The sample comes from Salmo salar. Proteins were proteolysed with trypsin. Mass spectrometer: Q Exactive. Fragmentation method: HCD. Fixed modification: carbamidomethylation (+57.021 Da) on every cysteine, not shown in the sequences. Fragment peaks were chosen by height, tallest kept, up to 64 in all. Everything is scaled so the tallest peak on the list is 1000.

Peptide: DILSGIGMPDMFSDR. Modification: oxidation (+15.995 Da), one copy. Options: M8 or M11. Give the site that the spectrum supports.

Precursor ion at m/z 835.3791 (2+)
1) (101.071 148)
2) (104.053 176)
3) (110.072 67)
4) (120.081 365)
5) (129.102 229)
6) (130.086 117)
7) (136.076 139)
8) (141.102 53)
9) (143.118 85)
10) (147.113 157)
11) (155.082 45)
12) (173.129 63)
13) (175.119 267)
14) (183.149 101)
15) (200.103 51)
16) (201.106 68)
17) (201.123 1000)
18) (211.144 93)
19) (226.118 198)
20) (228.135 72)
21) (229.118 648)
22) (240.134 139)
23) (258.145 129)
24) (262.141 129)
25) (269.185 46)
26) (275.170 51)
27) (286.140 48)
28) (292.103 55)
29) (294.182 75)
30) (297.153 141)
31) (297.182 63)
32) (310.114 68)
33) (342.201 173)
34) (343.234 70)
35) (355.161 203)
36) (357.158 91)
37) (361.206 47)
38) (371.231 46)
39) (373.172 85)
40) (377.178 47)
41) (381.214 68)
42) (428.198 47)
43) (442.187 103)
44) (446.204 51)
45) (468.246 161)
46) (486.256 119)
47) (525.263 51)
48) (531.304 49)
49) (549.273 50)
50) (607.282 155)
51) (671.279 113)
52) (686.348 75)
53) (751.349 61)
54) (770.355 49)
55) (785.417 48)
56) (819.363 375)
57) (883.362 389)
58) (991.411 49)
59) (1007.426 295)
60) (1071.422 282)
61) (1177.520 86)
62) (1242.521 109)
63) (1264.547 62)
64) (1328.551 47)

The site is M11: DILSGIGMPDM[Oxidation]FSDR. It is M11, and not M8, that fits y7++ at 442.187, y5 at 671.279 and y7 at 883.362.

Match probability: 99%
Assignments: 201.123 a2, 229.118 b2, 883.362 y7, 819.363 y7-CH4SO, 120.081 imm F, 1007.426 y9-CH4SO, 1071.422 y9, 175.119 y1, 104.053 imm M, 342.201 b3, 468.246 b5-H2O, 607.282 y5-CH4SO, 240.134 internal LSG-H2O, 258.145 internal LSG, 486.256 b5, 671.279 y5, 442.187 y7++, 228.135 internal GIG, 1328.551 y12, 377.178 y3, 371.231 internal ILSG